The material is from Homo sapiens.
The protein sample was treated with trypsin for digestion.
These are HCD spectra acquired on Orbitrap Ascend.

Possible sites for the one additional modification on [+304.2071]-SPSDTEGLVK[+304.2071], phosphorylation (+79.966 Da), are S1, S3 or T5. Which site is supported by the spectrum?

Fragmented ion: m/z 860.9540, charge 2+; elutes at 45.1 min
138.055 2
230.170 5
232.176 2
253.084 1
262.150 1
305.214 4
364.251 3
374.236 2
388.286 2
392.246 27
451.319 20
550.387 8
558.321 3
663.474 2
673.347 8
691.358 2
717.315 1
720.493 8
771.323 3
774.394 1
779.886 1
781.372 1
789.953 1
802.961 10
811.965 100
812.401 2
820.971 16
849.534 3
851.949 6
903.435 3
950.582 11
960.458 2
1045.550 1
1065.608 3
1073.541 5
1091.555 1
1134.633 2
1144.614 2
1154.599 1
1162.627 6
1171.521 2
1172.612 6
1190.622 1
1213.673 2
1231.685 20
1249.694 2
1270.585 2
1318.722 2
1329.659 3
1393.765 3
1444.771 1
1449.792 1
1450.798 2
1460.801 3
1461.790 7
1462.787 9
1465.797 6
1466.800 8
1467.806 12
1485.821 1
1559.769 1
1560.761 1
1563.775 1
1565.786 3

The modification is assigned to S3: [+304.2071]-SPS[+79.9663]DTEGLVK[+304.2071]. The modification must be on S3, not on S1, to fit b_1 at 392.246 and y_9 at 1329.659. When tested against b_4 at 771.323, y_6 at 950.582 and y_7 at 1065.608, the placement at S3 holds and the placement at T5 does not.

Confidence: almost certain, 98%
Matched peaks:
305.214  intact tag
364.251  a_1
392.246  b_1
451.319  y_1
550.387  y_2
558.321  b_3-H3PO4
663.474  y_3
673.347  b_4-H3PO4
720.493  y_4
771.323  b_4
774.394  b_5-H3PO4
811.965  precursor-H3PO4²⁺
849.534  y_5
851.949  precursor-H2O²⁺
903.435  b_6-H3PO4
950.582  y_6
960.458  b_7-H3PO4
1065.608  y_7
1073.541  b_8-H3PO4
1134.633  y_8-H3PO4
1171.521  b_8
1172.612  b_9-H3PO4
1231.685  y_9-H3PO4
1270.585  b_9
1329.659  y_9